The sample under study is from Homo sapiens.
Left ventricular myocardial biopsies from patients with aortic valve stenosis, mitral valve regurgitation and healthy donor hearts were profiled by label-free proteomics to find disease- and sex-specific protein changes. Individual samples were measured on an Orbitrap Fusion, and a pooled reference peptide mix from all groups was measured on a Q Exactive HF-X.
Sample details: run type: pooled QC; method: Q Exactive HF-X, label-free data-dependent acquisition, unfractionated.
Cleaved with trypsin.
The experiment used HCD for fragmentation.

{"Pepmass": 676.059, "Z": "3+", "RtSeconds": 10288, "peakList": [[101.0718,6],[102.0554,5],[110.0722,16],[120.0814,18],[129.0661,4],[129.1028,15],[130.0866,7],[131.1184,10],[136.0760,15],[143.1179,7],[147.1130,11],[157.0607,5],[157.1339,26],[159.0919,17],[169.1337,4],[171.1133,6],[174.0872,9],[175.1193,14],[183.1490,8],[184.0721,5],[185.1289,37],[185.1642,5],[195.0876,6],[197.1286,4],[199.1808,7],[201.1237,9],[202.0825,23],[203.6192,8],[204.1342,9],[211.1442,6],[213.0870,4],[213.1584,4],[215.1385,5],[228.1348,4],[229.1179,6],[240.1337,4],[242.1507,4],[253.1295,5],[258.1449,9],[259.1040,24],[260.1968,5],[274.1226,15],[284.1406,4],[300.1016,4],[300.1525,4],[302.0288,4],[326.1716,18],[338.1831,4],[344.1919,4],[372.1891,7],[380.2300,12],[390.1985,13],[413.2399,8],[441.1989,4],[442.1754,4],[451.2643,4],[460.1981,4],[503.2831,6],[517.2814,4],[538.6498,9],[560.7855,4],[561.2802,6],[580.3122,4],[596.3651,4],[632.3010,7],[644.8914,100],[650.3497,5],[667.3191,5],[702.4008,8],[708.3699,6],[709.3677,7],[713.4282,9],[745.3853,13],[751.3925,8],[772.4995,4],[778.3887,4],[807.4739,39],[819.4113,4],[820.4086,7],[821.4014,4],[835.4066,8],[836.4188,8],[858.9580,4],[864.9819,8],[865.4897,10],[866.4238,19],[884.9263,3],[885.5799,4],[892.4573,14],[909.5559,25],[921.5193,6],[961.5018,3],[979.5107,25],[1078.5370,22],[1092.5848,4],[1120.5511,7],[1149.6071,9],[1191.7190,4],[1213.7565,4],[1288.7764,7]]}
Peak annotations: 644.8914 is y12^2+, 807.4739 is y15^2+, 185.1289 is b2, 157.1339 is a2, 909.5559 is y8, 326.1716 is int(LDP), 175.1193 is y1, 380.2300 is int(PPGK), 865.4897 is y16^2+ iso1, 713.4282 is y6, 413.2399 is b4, 864.9819 is y16^2+, 702.4008 is y13^2+, 1288.7764 is y12, 1191.7190 is y11, 441.1989 is int(DPID), 596.3651 is y11^2+
Possible sequences:
#1 LALDPIDPPGKPVPLNITR: 99%
Modifications: none
Chemical formula: C93H156N24O26
Monoisotopic mass: 2025.1623 Da
Share of listed intensity explained: 34%
Cleavages seen: 9 of 18
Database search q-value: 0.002
Protein match: Titin (TTN, Q8WZ42)
Location: 22279-22297
Specificity: one end was not made by the enzyme
Order not fixed by the main ion series: L1-A2, P5-I6, P9-K11, P12-V13, P14-T18